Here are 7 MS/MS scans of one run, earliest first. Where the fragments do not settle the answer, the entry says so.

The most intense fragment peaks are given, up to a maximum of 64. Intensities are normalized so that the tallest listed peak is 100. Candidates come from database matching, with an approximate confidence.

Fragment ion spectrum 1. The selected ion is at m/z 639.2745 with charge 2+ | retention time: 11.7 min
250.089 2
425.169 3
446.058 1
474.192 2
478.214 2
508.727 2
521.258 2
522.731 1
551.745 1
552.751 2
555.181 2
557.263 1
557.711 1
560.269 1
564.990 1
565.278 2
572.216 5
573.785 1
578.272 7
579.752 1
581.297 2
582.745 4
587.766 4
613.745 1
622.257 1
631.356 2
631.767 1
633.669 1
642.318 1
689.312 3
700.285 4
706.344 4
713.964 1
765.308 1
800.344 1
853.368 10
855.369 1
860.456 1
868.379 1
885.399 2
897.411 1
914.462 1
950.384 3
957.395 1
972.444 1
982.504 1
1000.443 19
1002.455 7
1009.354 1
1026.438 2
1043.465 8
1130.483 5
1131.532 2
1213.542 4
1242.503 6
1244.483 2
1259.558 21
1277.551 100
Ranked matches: {"NYFM(+15.99)QGKSASE": 0.99}
Mods: oxidation on M4; Explained intensity: 64%; Protein match: Origin recognition complex subunit 2 (orc-2, Q21037); Protein's organism: Caenorhabditis elegans; Residues the ladder does not order: N1-Y2, S8-A9
Fragment assignments: 521.258: y5+, 555.181: b4-NH3+, 560.269: y6-H2O+, 572.216: b4+, 578.272: y6+, 689.312: y7-NH3+, 700.285: b5+, 706.344: y7+, 853.368: y8+, 868.379: b7-NH3+, 885.399: b7+, 1000.443: y9+, 1026.438: b9-NH3+, 1043.465: b9+, 1130.483: b10+, 1277.551: parent+

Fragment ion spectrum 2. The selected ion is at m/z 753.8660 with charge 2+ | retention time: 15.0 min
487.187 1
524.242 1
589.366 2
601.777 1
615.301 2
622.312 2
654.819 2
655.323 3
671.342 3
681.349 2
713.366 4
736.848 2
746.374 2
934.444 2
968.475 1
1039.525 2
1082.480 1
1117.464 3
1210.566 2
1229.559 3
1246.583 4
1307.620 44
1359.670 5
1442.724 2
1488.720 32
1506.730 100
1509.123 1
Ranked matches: {"QAPGNAM(+15.99)MTSKLLE": 0.60, "QAPGNAMM(+15.99)TSKLLE": 0.40}
These differ only in where the modification sits.
Protein match: PNPLA domain-containing protein (ipla-7, G5EF58); Protein's organism: Caenorhabditis elegans
Fragment assignments, assuming the first: 589.366: y5+, 671.342: b13-H2O++, 968.475: y8+, 1039.525: y9+, 1210.566: y11+, 1229.559: b12-NH3+, 1246.583: b12+, 1307.620: y12+, 1359.670: b13+, 1506.730: parent+

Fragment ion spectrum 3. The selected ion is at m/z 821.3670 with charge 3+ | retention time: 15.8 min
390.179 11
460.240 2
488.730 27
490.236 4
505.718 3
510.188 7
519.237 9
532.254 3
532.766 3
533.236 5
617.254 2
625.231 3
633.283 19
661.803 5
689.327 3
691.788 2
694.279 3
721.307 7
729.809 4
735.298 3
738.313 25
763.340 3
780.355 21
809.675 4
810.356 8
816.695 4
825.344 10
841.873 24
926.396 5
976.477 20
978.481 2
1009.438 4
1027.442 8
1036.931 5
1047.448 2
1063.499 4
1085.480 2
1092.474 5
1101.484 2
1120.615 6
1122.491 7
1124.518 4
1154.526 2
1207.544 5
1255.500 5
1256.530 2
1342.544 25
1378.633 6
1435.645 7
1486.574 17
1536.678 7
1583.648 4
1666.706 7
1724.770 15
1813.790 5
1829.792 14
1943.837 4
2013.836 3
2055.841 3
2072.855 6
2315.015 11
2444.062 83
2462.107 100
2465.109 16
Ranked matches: {"AM(+15.99)QYDLSTTGGNSGSPVFNEKNE": 0.99}
Mods: oxidation on M2; Explained intensity: 40%; Protein match: Glutamyl endopeptidase (sspA, P0C1U8); Protein's organism: Staphylococcus aureus; Residues the ladder does not order: A1-M2, Q3-D5, G11-N12, K21-N22
Fragment assignments: 519.237: y4+, 532.254: y9++, 625.231: b5+, 633.283: y5+, 738.313: b6+, 763.340: y6-NH3+, 780.355: y6+, 810.356: y16-H2O++, 825.344: b7+, 926.396: b8+, 976.477: y8+, 1009.438: b9-H2O+, 1027.442: b9+, 1063.499: y9+, 1092.474: b21-NH3++, 1122.491: y21++, 1207.544: y11+, 1342.544: b13+, 1378.633: y13+, 1435.645: y14+, 1536.678: y15+, 1583.648: b16+, 1724.770: y17+, 1829.792: b18+, 1943.837: b19+, 2055.841: b20-NH3+, 2072.855: b20+, 2315.015: b22+

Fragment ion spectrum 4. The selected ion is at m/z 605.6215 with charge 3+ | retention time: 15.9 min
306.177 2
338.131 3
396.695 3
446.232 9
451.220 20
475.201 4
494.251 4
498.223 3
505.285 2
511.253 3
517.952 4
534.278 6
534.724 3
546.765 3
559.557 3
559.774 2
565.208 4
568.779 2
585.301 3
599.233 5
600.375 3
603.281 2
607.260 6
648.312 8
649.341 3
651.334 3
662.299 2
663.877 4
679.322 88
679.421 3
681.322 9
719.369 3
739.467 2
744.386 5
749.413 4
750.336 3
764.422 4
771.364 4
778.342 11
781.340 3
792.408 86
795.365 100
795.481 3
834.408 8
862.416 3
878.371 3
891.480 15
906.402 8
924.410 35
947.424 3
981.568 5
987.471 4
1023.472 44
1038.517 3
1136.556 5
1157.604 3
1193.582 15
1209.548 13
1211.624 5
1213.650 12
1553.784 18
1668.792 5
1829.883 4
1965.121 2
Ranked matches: {"HIEAPMIVEPVHAENE": 0.90}
Mods: none; Explained intensity: 66%; Protein match: Nucleolar protein 16 (CELE_F49E2.5, A0A4V0IKJ7); Protein's organism: Caenorhabditis elegans; Residues the ladder does not order: H1-M6, P10-V11, H12-E14
Fragment assignments: 559.774: y10-H2O++, 568.779: y10++, 599.233: y5+, 648.312: int. PVHAEN, 679.322: b6+, 778.342: y7-NH3+, 792.408: b7+, 795.365: y7+, 834.408: b15++, 891.480: b8+, 906.402: y8-H2O+, 924.410: y8+, 1023.472: y9+, 1136.556: y10+, 1553.784: b14+

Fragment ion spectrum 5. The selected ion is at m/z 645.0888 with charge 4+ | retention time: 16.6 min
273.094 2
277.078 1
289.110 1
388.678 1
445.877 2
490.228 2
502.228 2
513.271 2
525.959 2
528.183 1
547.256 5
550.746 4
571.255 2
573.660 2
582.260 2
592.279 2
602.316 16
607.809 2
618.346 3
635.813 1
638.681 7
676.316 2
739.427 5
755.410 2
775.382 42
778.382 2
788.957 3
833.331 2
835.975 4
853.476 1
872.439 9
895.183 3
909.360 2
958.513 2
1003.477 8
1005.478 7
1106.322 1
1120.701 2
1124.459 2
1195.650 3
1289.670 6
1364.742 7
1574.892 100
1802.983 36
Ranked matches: {"RMTTGVEPMPLGIGLSHVVPKKDD": 0.90}
Mods: none; Explained intensity: 73%; Protein match: Small ribosomal subunit protein uS5m (mrps-5, Q93425); Protein's organism: Caenorhabditis elegans; Residues the ladder does not order: R1-G5, V6-E7, I13-V19, P20-D24
Fragment assignments: 547.256: b5+, 602.316: y5+, 635.813: b12++, 739.427: y14++, 775.382: b7+, 853.476: y16++, 872.439: b8+, 1003.477: b9+, 1364.742: y13+, 1574.892: y15+, 1802.983: y17+

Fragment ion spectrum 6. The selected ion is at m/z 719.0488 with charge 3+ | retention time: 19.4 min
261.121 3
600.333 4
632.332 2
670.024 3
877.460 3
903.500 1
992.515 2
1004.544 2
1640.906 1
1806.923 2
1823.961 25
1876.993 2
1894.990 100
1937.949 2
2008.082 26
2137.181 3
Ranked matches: {"ISQDTGKYVFGVKDTLAALE": 0.60}
Fragment assignments: 992.515: b9+, 1004.544: b19++, 1806.923: b17-NH3+, 1823.961: b17+, 1876.993: b18-H2O+, 1894.990: b18+, 2008.082: b19+

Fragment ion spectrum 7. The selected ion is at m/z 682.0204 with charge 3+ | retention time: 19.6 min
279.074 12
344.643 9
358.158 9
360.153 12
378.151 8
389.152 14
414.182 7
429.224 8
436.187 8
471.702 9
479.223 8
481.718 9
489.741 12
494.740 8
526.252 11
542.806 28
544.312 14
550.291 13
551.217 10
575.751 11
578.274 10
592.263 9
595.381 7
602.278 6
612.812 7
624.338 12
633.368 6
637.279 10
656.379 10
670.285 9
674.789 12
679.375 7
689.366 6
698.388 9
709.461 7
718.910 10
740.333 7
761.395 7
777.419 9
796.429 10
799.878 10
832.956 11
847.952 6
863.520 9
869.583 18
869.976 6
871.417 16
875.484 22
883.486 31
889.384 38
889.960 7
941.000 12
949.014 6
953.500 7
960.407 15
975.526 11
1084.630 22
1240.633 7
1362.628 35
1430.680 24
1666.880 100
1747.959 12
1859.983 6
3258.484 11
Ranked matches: {"TTATQNANSAPLLRNLVME": 0.90}
Mods: none; Explained intensity: 33%; Protein match: HMG box domain-containing protein (swsn-3, Q9BL39); Protein's organism: Caenorhabditis elegans; Residues the ladder does not order: T1-S9, P11-L13, R14-N15
Fragment assignments: 360.153: y3-H2O+, 429.224: y7-NH3++, 542.806: y9++, 761.395: y6+, 777.419: b15++, 883.486: b17++, 889.384: b9+, 949.014: b18++, 1084.630: y9+, 1666.880: b16+, 1747.959: b17-H2O+

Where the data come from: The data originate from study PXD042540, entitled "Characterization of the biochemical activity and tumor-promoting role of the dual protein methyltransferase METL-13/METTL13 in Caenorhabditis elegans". The sample under study is from Caenorhabditis elegans. The study tests whether the C. elegans METTL13 ortholog METL-13 methylates elongation factor EEF-1A at the N-terminal G2 and at K55, as the human enzyme does. EEF-1A was enriched from wild-type and metl-13(tm6870) mutant worm extracts, and its methylation was measured by LC-MS/MS. Mixed-stage worm extracts; EEF-1A enriched on strong cation exchange spin columns, gel band (~50 kDa) excised, in-gel chymotrypsin or Glu-C digestion, C18 desalting; nanoLC-MS/MS on Q Exactive or timsTOF Pro. Peptides were produced with Glu-C as the protease.